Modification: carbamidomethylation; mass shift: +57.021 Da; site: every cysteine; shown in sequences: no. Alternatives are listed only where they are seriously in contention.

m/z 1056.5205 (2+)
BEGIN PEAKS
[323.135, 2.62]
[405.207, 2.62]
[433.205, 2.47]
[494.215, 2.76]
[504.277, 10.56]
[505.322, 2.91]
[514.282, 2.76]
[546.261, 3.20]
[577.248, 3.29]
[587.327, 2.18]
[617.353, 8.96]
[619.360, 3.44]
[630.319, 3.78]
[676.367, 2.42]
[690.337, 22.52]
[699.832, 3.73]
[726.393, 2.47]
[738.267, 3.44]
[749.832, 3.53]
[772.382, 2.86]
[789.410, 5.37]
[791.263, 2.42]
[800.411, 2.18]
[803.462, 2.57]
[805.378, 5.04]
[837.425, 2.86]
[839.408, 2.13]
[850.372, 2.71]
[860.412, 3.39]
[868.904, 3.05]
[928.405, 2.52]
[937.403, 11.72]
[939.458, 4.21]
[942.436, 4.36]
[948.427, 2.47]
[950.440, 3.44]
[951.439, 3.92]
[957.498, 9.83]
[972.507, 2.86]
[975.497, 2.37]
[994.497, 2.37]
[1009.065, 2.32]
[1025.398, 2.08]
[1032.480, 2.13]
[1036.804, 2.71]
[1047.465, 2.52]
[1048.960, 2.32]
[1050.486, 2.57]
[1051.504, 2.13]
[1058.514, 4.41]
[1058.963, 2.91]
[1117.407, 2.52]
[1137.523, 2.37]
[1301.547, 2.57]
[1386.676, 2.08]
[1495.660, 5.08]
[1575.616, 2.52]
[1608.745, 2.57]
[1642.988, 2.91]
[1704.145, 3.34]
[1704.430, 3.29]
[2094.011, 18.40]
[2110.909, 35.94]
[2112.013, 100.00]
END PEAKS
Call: VIYQIGDSVSLSCPVGMMR, probability 99%
Modified residues: only the fixed ones
Formula: C90H150N24O28S3
Intensity explained: 52%
Backbone bonds with an ion: 11 of 18
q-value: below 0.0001
Peak annotations:
494.215	y4+
504.277	b4+
617.353	b5+
690.337	y6+
772.382	b7-NH3+
789.410	b7+
850.372	y7+
868.904	y16++
937.403	y8+
950.440	y17++
957.498	b9-H2O+
975.497	b9+
1032.480	y9-H2O+
1050.486	y9+
1137.523	y10+
1495.660	y14+
1608.745	y15+
2112.013	p+

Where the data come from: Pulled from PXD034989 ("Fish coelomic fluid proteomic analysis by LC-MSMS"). Digestion protease: trypsin. The instrument used was timsTOF Pro.